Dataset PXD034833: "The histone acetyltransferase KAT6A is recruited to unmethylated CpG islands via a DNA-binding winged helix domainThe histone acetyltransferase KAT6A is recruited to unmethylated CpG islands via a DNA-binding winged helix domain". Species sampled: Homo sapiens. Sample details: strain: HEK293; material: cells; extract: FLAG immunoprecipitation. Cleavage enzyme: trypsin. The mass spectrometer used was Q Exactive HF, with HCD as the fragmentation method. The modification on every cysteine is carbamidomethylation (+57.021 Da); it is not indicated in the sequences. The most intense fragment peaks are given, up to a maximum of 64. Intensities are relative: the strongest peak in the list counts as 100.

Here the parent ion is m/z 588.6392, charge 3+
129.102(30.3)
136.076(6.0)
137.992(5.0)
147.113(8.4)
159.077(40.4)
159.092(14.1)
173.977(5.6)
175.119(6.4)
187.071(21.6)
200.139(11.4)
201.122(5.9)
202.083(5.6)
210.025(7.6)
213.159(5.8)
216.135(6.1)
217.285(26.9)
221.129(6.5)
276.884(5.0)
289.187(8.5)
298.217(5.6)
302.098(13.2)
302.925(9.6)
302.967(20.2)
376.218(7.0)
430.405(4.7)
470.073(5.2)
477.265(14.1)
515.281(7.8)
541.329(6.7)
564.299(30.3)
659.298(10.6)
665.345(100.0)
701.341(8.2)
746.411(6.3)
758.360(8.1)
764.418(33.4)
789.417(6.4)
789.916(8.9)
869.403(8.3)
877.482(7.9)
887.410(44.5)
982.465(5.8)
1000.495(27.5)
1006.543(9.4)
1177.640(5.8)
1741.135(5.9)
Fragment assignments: 147.113 is y1 +K; 289.187 is y3 +AA; 376.218 is y4 +S; 477.265 is y5 +T; 564.299 is y6 +S; 665.345 is y7 +T; 764.418 is y8 +V; 1006.543 is y10 +EI; 789.417 is y16^2+; 187.071 is b2 +DA; 302.098 is b3 +D; 659.298 is b7; 758.360 is b8 +V; 887.410 is b9 +E; 1000.495 is b10 +I; 129.102 is y1-H2O; 200.139 is y2-H2O; 201.122 is y2-NH3; 746.411 is y8-H2O; 869.403 is b9-H2O; 159.077 is a2; 213.159 is internal IV; 216.135 is internal SK; 789.916 is y16^2+ 13C
Peptide: DADASKAVEIVTSTSAAK (prob. 0.99)
Calculated mass: 1762.8949 Da
Error: +0.5 ppm
Backbone bonds with an ion: 12 of 17
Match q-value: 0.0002
Protein match: Zinc finger protein 638 (ZNF638, Q14966)
Residues: 777-794
Species: Homo sapiens
Stretches of unproven order: D1-A2, A4-A7